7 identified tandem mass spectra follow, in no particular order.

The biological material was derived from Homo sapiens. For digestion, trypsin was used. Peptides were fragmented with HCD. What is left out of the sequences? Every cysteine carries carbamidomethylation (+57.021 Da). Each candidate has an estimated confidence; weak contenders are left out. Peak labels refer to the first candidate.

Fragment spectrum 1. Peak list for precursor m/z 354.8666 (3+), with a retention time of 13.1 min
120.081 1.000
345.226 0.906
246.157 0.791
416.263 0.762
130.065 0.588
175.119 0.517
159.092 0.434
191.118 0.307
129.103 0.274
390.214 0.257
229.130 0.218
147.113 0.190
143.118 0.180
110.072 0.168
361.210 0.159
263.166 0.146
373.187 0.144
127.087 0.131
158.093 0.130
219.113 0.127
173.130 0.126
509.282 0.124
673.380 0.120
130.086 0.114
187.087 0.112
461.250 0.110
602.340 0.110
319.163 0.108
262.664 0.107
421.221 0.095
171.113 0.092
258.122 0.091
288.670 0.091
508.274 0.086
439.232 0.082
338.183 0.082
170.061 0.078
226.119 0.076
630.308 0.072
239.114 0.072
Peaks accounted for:
mz,ion
175.119,y1 +R
246.157,y2 +A
345.226,y3 +V
416.263,y4 +A
602.340,y5 +W
673.380,y6 +A
390.214,b3 +[+43.0058]-AFK
461.250,b4 +A
158.093,y1-NH3
229.130,y2-NH3
373.187,b3-NH3
630.308,b5-NH3
143.118,int(AV-CO)
171.113,int(AV)
258.122,int(AW)
120.081,immonium F
159.092,immonium W
Interpretation: [+43.0058]-AFKAWAVAR
Estimated probability: 0.98
Bonds covered: 6 of 8
Neutral mass: 1061.578 Da

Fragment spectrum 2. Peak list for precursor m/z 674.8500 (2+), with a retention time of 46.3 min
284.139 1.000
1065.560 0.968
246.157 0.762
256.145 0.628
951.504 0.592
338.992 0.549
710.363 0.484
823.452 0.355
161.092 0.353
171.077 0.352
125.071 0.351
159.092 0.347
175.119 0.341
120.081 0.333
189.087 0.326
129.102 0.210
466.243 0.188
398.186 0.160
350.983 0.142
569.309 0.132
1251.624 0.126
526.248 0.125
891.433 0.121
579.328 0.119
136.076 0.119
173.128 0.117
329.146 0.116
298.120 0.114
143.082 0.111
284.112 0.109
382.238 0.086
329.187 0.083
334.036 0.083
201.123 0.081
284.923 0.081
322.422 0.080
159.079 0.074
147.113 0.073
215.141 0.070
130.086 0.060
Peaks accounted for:
mz,ion
175.119,y1 +R
466.243,y3 +YQ
579.328,y4 +L
710.363,y5 +M
823.452,y6 +L
951.504,y8 +GA
1065.560,y9 +N
1251.624,y10 +W
284.139,b2 +PW
398.186,b3 +N
526.248,b5 +GA
256.145,a2
136.076,immonium Y
159.092,immonium W
Interpretation: PWNGALMLYQR
Estimated probability: 0.99
Bonds covered: 8 of 10
Neutral mass: 1347.685 Da

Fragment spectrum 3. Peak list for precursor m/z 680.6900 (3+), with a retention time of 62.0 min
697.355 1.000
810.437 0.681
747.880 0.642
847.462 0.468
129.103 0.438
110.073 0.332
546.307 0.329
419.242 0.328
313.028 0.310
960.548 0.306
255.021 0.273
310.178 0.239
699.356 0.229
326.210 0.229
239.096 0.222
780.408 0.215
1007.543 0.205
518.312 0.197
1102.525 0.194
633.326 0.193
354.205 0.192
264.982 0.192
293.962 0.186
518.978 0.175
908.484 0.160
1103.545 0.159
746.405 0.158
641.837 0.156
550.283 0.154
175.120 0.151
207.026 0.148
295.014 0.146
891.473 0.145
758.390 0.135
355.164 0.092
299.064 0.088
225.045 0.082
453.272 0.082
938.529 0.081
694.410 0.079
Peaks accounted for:
mz,ion
175.120,y1 +R
419.242,y3 +PF
550.283,y4 +M
697.355,y5 +F
810.437,y6 +I
938.529,y7 +K
641.837,y10++ +TNE
699.356,y11++ +D
747.880,y12++ +P
546.307,b5
758.390,b7 +PD
1102.525,b10 +TNE
633.326,y10-NH3++
518.312,a5
110.073,immonium H
Interpretation: [-17.0265]-QAILHPDTNEKIFMPFR
Estimated probability: 0.99
Bonds covered: 9 of 16
Neutral mass: 2039.048 Da

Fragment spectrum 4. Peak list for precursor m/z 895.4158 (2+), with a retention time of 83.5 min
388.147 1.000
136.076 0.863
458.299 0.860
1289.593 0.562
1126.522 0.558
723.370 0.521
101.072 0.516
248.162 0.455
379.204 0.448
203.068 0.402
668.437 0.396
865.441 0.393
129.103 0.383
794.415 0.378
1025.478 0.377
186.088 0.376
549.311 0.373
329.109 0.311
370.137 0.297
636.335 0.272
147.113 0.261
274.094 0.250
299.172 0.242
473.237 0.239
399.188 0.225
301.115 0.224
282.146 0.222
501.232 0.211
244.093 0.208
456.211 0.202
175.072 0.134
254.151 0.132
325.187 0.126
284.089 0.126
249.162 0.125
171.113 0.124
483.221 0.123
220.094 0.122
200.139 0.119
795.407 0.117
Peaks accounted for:
mz,ion
147.113,y1 +K
248.162,y2 +T
379.204,y3 +M
549.311,y5 +GL
636.335,y6 +S
723.370,y7 +S
794.415,y8 +A
865.441,y9 +A
1025.478,y10 +C
1126.522,y11 +T
1289.593,y12 +Y
203.068,b2 +SD
388.147,b4 +QG
501.232,b5 +L
129.103,y1-H2O
370.137,b4-H2O
483.221,b5-H2O
175.072,a2
473.237,a5
171.113,int(GL)
186.088,int(QG)
244.093,int(DQ)
299.172,int(QGL)
301.115,int(DQG)
101.072,immonium Q
136.076,immonium Y
Interpretation: SDQGLYTCAASSGLMTK
Estimated probability: 0.99
Bonds covered: 13 of 16
Neutral mass: 1788.817 Da

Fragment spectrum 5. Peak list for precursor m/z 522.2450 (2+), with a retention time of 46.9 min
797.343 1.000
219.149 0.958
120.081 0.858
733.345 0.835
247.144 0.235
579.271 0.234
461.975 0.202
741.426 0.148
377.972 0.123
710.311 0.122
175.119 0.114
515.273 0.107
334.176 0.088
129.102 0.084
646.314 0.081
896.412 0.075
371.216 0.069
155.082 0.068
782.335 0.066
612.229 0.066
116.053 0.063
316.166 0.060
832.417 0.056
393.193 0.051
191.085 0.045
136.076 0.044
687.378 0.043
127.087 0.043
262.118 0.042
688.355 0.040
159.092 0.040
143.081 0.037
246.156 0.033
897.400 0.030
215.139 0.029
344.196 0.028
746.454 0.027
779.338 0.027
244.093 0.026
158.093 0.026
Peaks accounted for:
mz,ion
175.119,y1 +R
246.156,y2 +A
393.193,y3 +M[+15.9949]
579.271,y4 +W
710.311,y5 +M
797.343,y6 +S
896.412,y7 +V
247.144,b2 +FV
334.176,b3 +S
158.093,y1-NH3
515.273,y4-CH4SO
646.314,y5-CH4SO
733.345,y6-CH4SO
779.338,y6-H2O
832.417,y7-CH4SO
316.166,b3-H2O
219.149,a2
120.081,immonium F
159.092,immonium W
Interpretation: FVSMWM[+15.9949]AR
Estimated probability: 0.99
Bonds covered: 7 of 7
Neutral mass: 1042.475 Da

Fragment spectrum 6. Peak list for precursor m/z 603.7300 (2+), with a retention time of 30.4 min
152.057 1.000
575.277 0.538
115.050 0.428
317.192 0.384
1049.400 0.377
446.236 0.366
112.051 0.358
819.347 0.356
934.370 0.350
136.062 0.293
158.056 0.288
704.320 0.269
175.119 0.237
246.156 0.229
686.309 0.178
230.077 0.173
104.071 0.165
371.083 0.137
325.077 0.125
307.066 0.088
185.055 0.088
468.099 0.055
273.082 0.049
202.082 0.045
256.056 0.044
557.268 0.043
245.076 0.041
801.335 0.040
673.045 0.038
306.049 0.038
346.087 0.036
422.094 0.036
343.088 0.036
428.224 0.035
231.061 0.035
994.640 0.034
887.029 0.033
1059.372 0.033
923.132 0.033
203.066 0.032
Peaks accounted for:
mz,ion
175.119,y1 +R
246.156,y2 +A
317.192,y3 +A
446.236,y4 +E
575.277,y5 +E
704.320,y6 +E
819.347,y7 +D
934.370,y8 +D
1049.400,y9 +D
158.056,b1 +[+43.0058]-N
273.082,b2 +D
428.224,y4-H2O
557.268,y5-H2O
686.309,y6-H2O
801.335,y7-H2O
256.056,b2-NH3
371.083,b3-NH3
203.066,int(DD-CO)
231.061,int(DD)
245.076,int(DE)
346.087,int(DDD)
Interpretation: [+43.0058]-NDDDEEEAAR
Estimated probability: 0.99
Bonds covered: 9 of 9
Neutral mass: 1205.445 Da

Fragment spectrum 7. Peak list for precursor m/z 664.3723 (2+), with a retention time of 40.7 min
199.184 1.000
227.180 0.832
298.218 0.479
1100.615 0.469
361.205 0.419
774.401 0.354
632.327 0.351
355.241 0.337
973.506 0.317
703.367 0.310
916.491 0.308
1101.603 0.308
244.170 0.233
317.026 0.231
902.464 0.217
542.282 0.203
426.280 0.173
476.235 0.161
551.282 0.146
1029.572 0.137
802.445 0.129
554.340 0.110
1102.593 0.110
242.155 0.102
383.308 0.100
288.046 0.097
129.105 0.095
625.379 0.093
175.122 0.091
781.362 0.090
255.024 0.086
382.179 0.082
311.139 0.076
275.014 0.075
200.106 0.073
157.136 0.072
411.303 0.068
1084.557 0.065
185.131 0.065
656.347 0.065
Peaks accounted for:
mz,ion
244.170,y2 +PK
802.445,y7
916.491,y8 +N
1029.572,y9 +I
1100.615,y10 +A
227.180,b2 +II
298.218,b3 +A
411.303,b4 +I
129.105,y1-H2O
199.184,a2
383.308,a4
157.136,int(IA-CO)
185.131,int(IA)
Interpretation: IIAINSELTQPK with an M+1 precursor
Estimated probability: 0.90
Bonds covered: 5 of 11
Neutral mass: 1326.730 Da (M+1 peak)